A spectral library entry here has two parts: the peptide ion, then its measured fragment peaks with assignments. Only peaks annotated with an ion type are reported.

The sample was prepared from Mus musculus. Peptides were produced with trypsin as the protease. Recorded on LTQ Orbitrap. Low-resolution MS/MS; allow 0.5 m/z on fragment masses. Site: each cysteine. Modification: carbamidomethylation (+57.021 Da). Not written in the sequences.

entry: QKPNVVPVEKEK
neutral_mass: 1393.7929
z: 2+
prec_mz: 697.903
MZ: [239.07, 550.35, 570.05, 649.46, 650.46, 688.77, 729.47, 730.52, 828.58, 829.57, 1041.62, 1042.65, 1138.76, 1139.77]
int: [28, 19, 55, 41, 14, 82, 64, 21, 27, 10, 26, 11, 100, 40]
ion: ["b2-18", "b5-17", "y10^2", "b6-17", "b6-17+i", "precursor-18^2", "y6", "y6+i", "y7", "y7+i", "y9", "y9+i", "y10", "y10+i"]
Conf.: 99%